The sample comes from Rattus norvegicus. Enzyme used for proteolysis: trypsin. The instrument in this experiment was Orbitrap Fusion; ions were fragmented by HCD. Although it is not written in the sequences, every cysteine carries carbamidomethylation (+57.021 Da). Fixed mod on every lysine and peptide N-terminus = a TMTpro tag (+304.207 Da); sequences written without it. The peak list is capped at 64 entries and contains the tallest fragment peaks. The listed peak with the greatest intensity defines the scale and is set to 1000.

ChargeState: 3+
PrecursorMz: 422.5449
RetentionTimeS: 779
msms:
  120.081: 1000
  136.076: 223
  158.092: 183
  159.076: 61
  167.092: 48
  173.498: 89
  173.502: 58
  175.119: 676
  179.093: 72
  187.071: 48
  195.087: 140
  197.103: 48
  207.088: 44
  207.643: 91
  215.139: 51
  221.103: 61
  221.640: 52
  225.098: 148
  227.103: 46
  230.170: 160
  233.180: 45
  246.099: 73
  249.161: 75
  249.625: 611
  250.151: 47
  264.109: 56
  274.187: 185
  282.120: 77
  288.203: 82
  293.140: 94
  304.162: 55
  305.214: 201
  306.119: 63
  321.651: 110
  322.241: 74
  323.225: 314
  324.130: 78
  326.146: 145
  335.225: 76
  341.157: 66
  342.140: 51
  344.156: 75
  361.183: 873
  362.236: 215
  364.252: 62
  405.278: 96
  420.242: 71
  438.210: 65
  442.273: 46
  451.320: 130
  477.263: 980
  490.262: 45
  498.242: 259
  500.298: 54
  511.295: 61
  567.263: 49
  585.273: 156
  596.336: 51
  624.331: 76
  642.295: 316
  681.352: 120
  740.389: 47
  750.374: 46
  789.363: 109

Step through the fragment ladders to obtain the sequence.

Precursor m/z = 422.5449, charge = 3+, neutral mass = 1264.613 Da.

y ladder, starting at 19.018 for water plus a proton, read from the C-terminus:
y1 175.119: +156.101 = R
y2 304.162: +129.043 = E
y3 361.183: +57.021 = G
y4 498.242: +137.059 = H
y5 585.273: +87.031 = S
y6 642.295: +57.022 = G
y7 789.363: +147.068 = F
End of the y ladder to MH+: 476.26 = possibly D + G, after taking off the terminal +304.21

b ladder from the N-terminus, baseline proton = 1.007:
b1 362.236: +361.229 = G with the terminal +304.21
b2 477.263: +115.027 = D
b3 624.331: +147.068 = F
b4 681.352: +57.021 = G

The matching sequence is GDFGSHGER, which has a calculated mass of 1264.612 Da.

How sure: firm, 99%
Peaks accounted for: {"F immonium": 120.081, "y1-NH3": 158.092, "internal GE-CO": 159.076, "internal HG-CO": 167.092, "y1": 175.119, "internal GE": 187.071, "internal HG": 195.087, "internal SH-CO": 197.103, "internal SH-H2O": 207.088, "internal SH": 225.098, "y4(2+)": 249.625, "internal GSH-H2O": 264.109, "internal GSH": 282.120, "y5(2+)": 293.140, "y2": 304.162, "cleaved tag": 305.214, "internal HGE-H2O": 306.119, "y6(2+)": 321.651, "internal HGE": 324.130, "y3-NH3": 344.156, "y3": 361.183, "b1": 362.236, "b2": 477.263, "y4": 498.242, "y5-H2O": 567.263, "y5": 585.273, "a3": 596.336, "b3": 624.331, "y6": 642.295, "b4": 681.352, "b5-H2O": 750.374, "y7": 789.363}